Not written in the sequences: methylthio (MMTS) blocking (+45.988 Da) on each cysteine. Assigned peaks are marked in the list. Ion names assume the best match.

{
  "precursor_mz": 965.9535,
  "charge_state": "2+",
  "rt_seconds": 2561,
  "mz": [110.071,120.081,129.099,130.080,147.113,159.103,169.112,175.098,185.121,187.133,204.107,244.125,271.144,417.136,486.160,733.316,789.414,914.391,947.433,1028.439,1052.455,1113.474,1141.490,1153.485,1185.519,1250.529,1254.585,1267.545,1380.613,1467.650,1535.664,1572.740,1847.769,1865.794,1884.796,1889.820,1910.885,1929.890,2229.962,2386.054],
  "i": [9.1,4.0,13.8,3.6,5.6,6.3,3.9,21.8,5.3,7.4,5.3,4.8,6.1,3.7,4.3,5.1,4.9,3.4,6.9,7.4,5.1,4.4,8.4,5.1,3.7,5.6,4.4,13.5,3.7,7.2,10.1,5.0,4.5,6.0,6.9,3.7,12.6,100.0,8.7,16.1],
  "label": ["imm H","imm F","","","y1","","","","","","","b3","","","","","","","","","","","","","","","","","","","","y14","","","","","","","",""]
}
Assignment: SVGDAIAHMDDVSHTFTK - 60%; or none of these - 40%
Neutral mass: 1929.892 Da

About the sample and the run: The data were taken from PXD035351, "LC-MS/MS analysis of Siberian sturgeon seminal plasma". The sample originates from Acipenser baerii. Recorded for this sample: material: seminal plasma; treatment: LH-RH injection. Enzyme: trypsin. Recorded on Orbitrap Exploris 480.